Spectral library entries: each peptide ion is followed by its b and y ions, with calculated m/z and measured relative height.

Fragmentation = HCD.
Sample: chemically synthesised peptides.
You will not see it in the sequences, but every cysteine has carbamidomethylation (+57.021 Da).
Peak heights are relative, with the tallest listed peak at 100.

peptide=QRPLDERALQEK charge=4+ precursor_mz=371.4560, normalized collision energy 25
143.087	2	b2^2
147.113	17	y1
259.153	1	y4^2
276.155	5	y2
285.167	5	b2
372.722	8	y6^2
382.220	2	b3
400.219	12	y10^3
404.214	5	y3
437.243	100	y7^2
446.237	2	b11^3
452.253	8	y11^3
494.757	62	y8^2
495.304	1	b4
517.298	1	y4
540.301	8	b9^2
551.299	11	y9^2
588.335	2	y5
599.825	11	y10^2
604.331	2	b10^2
668.852	2	b11^2

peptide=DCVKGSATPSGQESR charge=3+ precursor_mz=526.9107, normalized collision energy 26
262.151	5	y2
276.065	7	b2
359.663	2	b7^2
375.133	3	b3
380.683	100	y7^2
391.194	4	y3
410.187	9	b8^2
431.207	5	y8^2
502.229	1	b10^2
503.228	1	b4
519.252	4	y4
576.274	19	y5
647.282	3	b6
652.334	2	y13^2
663.306	25	y6
718.319	18	b7
760.358	48	y7
819.367	22	b8

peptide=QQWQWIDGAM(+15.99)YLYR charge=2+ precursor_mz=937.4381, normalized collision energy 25
175.119	10	y1
257.124	33	b2
338.182	19	y2
443.204	24	b3
451.266	10	y3
571.262	14	b4
614.330	14	y4
757.342	14	b5
761.365	14	y5
809.380	14	y12^2
832.402	14	y6
870.426	14	b6
889.424	43	y7
1004.451	100	y8
1117.535	81	y9
1303.614	57	y10
1431.673	10	y11
1617.752	10	y12

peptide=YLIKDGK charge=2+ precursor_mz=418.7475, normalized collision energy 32
147.113	7	y1
204.134	42	y2
277.155	28	b2
280.674	2	y5^2
319.161	53	y3
337.216	10	y6^2
390.239	2	b3
447.256	43	y4
560.340	100	y5
633.361	8	b5
673.424	39	y6

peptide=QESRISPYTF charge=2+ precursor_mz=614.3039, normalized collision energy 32
166.086	100	y1
258.108	3	b2
267.134	47	y2
351.182	4	b6^2
399.709	8	b7^2
501.242	4	b4
527.250	8	y4
531.764	5	b9^2
614.326	43	b5
701.358	23	b6
961.474	42	b8
970.499	14	y8
1062.521	27	b9
1099.542	4	y9

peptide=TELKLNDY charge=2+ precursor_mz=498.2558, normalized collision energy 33
182.081	63	y1
231.098	100	b2
297.108	29	y2
344.182	11	b3
407.719	3	b7^2
411.151	9	y3
472.277	6	b4
524.235	16	y4
585.361	21	b5
652.330	46	y5
699.404	7	b6
765.414	93	y6
814.430	22	b7
894.457	12	y7

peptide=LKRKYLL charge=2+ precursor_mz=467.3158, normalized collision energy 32
132.102	11	y1
245.186	11	y2
345.227	18	b5^2
398.287	5	b3
401.769	100	b6^2
410.774	39	y6^2
526.382	12	b4
536.344	2	y4
689.446	35	b5
692.445	15	y5
802.530	12	b6
820.540	22	y6

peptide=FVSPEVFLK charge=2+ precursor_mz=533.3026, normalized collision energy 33
147.113	18	y1
247.144	34	b2
260.197	9	y2
334.176	6	b3
366.718	22	y6^2
407.265	20	y3
410.234	5	y7^2
506.334	13	y4
560.271	18	b5
635.376	10	y5
732.429	35	y6
819.461	100	y7
918.529	7	y8

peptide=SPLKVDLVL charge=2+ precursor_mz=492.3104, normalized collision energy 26
132.102	39	y1
185.092	4	b2
231.170	11	y2
298.176	2	b3
320.687	2	b6^2
377.229	12	b7^2
426.271	3	b4
426.763	6	b8^2
448.794	6	y8^2
525.340	3	b5
640.366	6	b6
686.445	3	y6
753.451	100	b7
799.529	5	y7
852.519	54	b8

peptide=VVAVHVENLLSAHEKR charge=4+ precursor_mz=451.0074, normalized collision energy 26
175.119	6	y1
199.144	12	b2
243.133	1	y6^3
285.161	7	y4^2
303.214	2	y2
320.680	2	y5^2
364.196	6	y6^2
420.738	5	y7^2
432.257	7	y3
477.280	1	y8^2
478.260	58	y12^3
511.283	13	y13^3
534.301	4	y9^2
534.962	100	y14^3
567.985	48	y15^3
569.315	8	y4
598.823	15	y10^2
640.353	6	y5
648.357	22	y11^2
716.886	22	y12^2
727.385	20	y6
766.421	4	y13^2
840.469	1	y7
848.462	1	b8

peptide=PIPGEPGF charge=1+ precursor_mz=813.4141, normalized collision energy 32
211.144	6	b2
223.108	7	y2
320.160	100	y3
449.203	3	y4
494.261	6	b5
603.277	59	y6
648.335	2	b7